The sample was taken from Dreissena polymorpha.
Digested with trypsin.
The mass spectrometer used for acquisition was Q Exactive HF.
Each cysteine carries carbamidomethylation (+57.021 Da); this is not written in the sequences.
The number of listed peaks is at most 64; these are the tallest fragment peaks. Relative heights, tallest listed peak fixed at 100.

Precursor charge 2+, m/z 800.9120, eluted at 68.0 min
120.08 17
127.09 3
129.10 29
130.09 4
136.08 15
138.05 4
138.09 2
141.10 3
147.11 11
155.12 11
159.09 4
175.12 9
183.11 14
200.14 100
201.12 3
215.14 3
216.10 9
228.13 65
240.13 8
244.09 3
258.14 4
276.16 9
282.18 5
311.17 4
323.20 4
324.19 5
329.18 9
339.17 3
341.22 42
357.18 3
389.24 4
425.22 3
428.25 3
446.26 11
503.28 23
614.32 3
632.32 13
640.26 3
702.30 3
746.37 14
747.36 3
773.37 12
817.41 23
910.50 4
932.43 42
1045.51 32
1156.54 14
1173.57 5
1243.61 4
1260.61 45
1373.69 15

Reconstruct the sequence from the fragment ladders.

Precursor m/z 800.9120, charge 2+, neutral mass 1599.809 Da.

y series (read from the C-terminus; start 19.018, water plus a proton):
y1 147.11: +128.09 = K
y2 276.16: +129.05 = E
y3 389.24: +113.08 = L/I
y4 446.26: +57.02 = G
y5 503.28: +57.02 = G
y6 632.32: +129.04 = E
y7 746.37: +114.05 = N
y8 817.41: +71.04 = A
y9 932.43: +115.02 = D
y10 1045.51: +113.08 = L/I
y11 1173.57: +128.06 = Q
y12 1260.61: +87.04 = S
y13 1373.69: +113.08 = L/I
The gap from the last y ion to the whole peptide (MH+) is 227.13, which corresponds to a gap that may be A + R, or L/I + N, or Q + V (this step gives no order)

The b ladder begins at 1.007 (a proton) and is read from the N-terminus:
b2 228.13: +227.12 = a gap that may be A + R, or L/I + N, or Q + V (this step gives no order)
b3 341.22: +113.09 = L/I
b4 428.25: +87.03 = S

Together the steps give [gap 227.12]LSQLDANEGGLEK, with each open stretch written as its mass. Each L may be isoleucine.

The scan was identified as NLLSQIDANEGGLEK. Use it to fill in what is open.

NL accounts for the 227.12 gap (calc. 227.127).
Calculated mass 1599.810 Da; observed 1599.809 Da.

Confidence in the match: very strong
Ion assignments:
mz,ion
129.10,y1-H2O
130.09,y1-NH3
147.11,y1
183.11,LS-H2O internal
200.14,a2
201.12,LS internal
216.10,SQ internal
228.13,b2
244.09,NE internal
258.14,y2-H2O
276.16,y2
311.17,LSQ-H2O internal
323.20,b3-H2O
324.19,b3-NH3
329.18,LSQ internal
341.22,b3
357.18,QID internal
389.24,y3
428.25,b4
446.26,y4
503.28,y5
614.32,y6-H2O
632.32,y6
746.37,y7
817.41,y8
932.43,y9
1045.51,y10
1156.54,y11-NH3
1173.57,y11
1260.61,y12
1373.69,y13